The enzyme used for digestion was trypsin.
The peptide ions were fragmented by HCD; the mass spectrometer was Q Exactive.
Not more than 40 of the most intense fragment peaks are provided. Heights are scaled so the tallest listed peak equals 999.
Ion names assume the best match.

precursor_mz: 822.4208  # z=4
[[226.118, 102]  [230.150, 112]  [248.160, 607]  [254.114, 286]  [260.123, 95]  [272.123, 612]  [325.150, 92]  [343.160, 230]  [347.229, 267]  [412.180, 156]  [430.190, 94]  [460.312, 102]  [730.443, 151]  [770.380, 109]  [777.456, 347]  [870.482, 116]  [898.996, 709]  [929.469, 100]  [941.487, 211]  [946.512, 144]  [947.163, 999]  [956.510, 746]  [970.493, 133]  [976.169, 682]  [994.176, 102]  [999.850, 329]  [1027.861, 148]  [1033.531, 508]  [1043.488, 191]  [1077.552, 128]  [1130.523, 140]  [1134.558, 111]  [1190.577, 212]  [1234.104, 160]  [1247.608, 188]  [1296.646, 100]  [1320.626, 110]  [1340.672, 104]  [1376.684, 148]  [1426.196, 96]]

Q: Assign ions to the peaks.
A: 248.16 (y2) | 347.23 (y3) | 460.31 (y4) | 730.44 (y8) | 946.51 (y10) | 777.46 (y15++) | 870.48 (y17++) | 899.00 (y18++) | 956.51 (y19++) | 1077.55 (y22++) | 947.16 (y28+++) | 976.17 (y29+++) | 999.85 (y30+++) | 1033.53 (y31+++) | 929.47 (b9) | 1190.58 (b12) | 1247.61 (b13) | 230.15 (y2-H2O) | 272.12 (b3-H2O) | 343.16 (b4-H2O) | 430.19 (b5-H2O) | 260.12 (int. TAS)

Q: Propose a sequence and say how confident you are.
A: STTASPLRDGFGGQDGGELRPLQSEGAAALVTK, probability 99%

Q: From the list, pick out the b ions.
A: b9, b12 and b13.

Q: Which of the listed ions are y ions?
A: y2, y3, y4, y8, y10, y15, y17, y18, y19, y22, y28, y29, y30 and y31.

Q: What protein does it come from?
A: Prolyl hydroxylase EGLN2 (EGLN2, Q96KS0), residues 70 to 102.